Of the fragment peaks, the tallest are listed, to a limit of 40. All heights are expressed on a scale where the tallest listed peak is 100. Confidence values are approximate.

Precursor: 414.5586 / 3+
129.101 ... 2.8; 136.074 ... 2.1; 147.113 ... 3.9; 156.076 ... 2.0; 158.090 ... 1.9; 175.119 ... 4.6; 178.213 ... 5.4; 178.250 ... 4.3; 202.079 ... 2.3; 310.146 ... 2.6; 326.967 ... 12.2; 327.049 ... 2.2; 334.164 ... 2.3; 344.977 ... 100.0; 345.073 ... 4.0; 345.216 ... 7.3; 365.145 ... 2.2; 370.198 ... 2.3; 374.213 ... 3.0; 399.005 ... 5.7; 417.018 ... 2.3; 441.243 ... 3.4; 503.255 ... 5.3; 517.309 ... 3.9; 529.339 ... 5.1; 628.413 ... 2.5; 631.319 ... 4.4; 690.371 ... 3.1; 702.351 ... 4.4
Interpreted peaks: y1 +R 175.12, y3 +AQ 374.21, y4 +E 503.26, y5 +Q 631.32, y6 +A 702.35, b5 441.24, y1-NH3 158.09, b4-H2O 310.15
Proposed peptide: QAAGIVAQEAQR
Probability: 0.90
Molecular formula: C51H88N18O18 | Calculated mass: 1240.6524 Da | Error: +1.3 ppm | Matched intensity: 14% | Precursor neutral mass: 1240.654 Da | Order taken from the database: Q1-I5, A10-Q11

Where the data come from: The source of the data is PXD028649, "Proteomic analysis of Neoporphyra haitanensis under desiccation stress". Organism of origin: Pyropia haitanensis. Conditions of this sample: material: thalli; treatment: desiccation to 5% relative water content. enzyme=trypsin. Fragmentation was carried out by HCD, with Orbitrap Fusion Lumos as the instrument.